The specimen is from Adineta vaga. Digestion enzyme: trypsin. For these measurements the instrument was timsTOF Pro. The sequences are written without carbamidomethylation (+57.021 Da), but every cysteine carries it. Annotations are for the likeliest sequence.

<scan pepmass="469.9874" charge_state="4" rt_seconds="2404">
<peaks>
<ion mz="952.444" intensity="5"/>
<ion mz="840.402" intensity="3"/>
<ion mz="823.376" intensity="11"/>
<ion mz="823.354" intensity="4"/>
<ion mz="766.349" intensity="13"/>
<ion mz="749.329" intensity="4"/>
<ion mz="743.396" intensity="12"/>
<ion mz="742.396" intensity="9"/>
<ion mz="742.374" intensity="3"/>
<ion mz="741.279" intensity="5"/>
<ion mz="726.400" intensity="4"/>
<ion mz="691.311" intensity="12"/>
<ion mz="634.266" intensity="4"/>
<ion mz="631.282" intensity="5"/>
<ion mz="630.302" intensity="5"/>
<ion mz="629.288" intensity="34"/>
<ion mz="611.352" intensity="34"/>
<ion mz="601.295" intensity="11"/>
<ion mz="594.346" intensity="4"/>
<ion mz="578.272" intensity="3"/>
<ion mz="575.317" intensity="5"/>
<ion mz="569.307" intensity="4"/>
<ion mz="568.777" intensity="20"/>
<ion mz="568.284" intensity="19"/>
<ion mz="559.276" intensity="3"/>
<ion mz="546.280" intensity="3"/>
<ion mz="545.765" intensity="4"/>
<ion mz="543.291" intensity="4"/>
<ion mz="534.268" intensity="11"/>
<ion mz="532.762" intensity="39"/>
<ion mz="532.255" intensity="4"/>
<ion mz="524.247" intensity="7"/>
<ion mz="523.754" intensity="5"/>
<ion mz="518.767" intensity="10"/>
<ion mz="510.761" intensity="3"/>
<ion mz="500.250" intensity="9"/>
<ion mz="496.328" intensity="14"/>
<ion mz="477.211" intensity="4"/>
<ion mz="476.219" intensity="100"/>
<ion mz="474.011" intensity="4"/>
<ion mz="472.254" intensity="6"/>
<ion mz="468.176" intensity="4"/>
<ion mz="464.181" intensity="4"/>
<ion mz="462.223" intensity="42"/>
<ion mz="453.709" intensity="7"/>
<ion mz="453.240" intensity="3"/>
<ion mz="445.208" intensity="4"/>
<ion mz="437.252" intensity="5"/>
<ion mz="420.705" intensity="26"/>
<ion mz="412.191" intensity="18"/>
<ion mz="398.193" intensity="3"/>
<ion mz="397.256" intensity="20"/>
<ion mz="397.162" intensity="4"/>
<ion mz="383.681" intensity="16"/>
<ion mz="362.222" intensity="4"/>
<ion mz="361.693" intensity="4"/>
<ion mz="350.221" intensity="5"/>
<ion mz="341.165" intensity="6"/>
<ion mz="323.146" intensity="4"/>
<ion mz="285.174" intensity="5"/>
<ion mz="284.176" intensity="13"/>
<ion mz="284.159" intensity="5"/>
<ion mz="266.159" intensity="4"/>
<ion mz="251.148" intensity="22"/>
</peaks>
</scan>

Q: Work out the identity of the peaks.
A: b8 2+ = 476.219; b9 2+ = 532.762; y5 = 611.352; b5 = 629.288; y3 = 397.256; b10 2+ = 568.284; b7 2+ = 412.191; b6 2+ = 383.681; y4 = 496.328; y2 = 284.176; b6 = 766.349; b12 2+ = 691.311; b7 = 823.376; a5 = 601.295; b4 = 500.250; y6 = 742.396; b9-NH3 2+ = 524.247; a4 = 472.254; internal VLH = 350.221; b9-H2O 2+ = 523.754; internal HGQ = 323.146; b6-NH3 = 749.329; b10-H2O 2+ = 559.276

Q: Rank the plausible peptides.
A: DRDLEHGQLAMDVLHK
Confidence in the match: 0.99

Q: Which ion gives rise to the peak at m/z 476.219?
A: For m/z 476.219, the assignment is b8 2+: the first 8 residues (DRDLEHGQ), charge 2+.

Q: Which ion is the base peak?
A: Identity of m/z 476.219: b8 2+ - the first 8 residues (DRDLEHGQ), charge 2+.

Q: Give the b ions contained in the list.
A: b4, b5, b6, b7, b8, b9, b10 and b12.